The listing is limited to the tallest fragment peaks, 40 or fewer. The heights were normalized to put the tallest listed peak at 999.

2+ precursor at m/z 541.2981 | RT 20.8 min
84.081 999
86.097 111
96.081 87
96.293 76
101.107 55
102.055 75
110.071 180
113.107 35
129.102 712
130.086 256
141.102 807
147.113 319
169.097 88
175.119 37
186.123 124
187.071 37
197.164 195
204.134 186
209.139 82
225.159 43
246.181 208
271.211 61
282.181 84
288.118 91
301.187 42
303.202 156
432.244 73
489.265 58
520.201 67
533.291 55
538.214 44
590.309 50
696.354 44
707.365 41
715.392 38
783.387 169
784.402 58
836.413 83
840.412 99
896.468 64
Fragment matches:
imm K-NH3 84.081
imm L/I 86.097
imm K 101.107
imm E 102.055
y1-H2O+ 129.102
y1-NH3+ 130.086
y1+ 147.113
b1+ 186.123
y2+ 246.181
a2+ 271.211
b2-NH3+ 282.181
internal TGE 288.118
y4+ 432.244
y5+ 533.291
y6+ 696.354
b6+ 707.365
y7+ 783.387
b7+ 836.413
y8+ 896.468
Peptide: (+57.02)-KLSYTGEVK
Est. probability: 80%
Other contenders: K(+57.02)LSYTGEVK 5%
The fragments leave the site open.

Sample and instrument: Sample source (organism): Escherichia coli. Proteins were digested with trypsin. The measurements used Q Exactive as the mass spectrometer and HCD for fragmentation.